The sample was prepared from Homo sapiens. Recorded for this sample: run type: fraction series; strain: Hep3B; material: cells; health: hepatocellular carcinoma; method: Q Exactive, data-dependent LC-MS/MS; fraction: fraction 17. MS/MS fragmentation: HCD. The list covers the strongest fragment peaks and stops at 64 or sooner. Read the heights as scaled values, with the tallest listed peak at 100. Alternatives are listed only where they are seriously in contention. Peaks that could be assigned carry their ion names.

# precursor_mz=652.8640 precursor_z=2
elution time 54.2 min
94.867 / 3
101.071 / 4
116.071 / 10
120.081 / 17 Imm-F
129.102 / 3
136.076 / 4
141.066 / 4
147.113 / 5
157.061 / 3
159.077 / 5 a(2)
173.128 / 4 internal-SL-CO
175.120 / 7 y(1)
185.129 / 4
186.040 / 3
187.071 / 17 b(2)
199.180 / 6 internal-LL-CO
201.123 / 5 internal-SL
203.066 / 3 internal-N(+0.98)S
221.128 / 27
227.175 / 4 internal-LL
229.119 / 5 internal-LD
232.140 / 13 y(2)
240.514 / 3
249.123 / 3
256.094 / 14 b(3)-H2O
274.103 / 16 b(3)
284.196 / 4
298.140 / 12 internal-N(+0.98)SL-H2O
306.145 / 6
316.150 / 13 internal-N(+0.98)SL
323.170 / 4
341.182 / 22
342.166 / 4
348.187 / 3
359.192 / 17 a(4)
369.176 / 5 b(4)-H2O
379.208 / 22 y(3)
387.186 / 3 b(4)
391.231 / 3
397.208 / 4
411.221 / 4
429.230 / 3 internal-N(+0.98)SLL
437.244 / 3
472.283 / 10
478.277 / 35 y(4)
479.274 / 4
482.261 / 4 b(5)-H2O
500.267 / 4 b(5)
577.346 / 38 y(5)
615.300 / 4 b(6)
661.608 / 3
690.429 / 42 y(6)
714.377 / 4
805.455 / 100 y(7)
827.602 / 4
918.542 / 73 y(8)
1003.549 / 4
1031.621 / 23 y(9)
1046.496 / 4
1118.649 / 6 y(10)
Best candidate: AN(+0.98)SLLDLVVFGR (confidence 0.99)
Mods: deamidation on N2 | Calculated mass: 1303.7136 Da | Precursor mass error: -0.1 ppm | Bond coverage: 10 of 11 | Protein match: Succinate dehydrogenase [ubiquinone] flavoprotein subunit, mitochondrial (SDHA, P31040)